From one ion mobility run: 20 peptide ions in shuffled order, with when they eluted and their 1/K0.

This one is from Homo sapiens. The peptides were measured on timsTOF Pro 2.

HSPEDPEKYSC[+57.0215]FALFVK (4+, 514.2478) RT 67.4 min; 1/K0 = 0.795
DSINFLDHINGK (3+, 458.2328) RT 65.6 min; 1/K0 = 0.798
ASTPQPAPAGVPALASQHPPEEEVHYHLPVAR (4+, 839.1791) RT 66.0 min; 1/K0 = 1.126
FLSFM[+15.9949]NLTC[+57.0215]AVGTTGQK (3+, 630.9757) RT 80.1 min; 1/K0 = 0.914
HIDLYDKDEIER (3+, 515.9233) RT 45.2 min; 1/K0 = 0.850
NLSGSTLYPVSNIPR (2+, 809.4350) RT 67.7 min; 1/K0 = 1.092
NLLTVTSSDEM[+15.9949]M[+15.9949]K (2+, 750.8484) RT 51.4 min; 1/K0 = 1.034
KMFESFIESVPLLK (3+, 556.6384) RT 89.0 min; 1/K0 = 0.856
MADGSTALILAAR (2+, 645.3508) RT 64.5 min; 1/K0 = 1.038
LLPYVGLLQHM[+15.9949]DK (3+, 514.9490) RT 72.4 min; 1/K0 = 0.867
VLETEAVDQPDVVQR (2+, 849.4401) RT 56.4 min; 1/K0 = 1.089
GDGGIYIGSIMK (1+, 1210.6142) RT 68.7 min; 1/K0 = 1.422
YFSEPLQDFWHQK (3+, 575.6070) RT 75.7 min; 1/K0 = 0.851
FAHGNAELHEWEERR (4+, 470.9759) RT 37.8 min; 1/K0 = 0.798
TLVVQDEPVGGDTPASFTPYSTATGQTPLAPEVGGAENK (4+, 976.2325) RT 85.0 min; 1/K0 = 1.129
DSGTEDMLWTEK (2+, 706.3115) RT 63.3 min; 1/K0 = 0.999
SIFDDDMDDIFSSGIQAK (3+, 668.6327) RT 94.0 min; 1/K0 = 0.940
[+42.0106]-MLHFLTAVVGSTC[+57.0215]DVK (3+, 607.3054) RT 103.2 min; 1/K0 = 0.913
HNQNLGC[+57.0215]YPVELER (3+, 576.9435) RT 54.0 min; 1/K0 = 0.893
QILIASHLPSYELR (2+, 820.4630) RT 70.3 min; 1/K0 = 1.139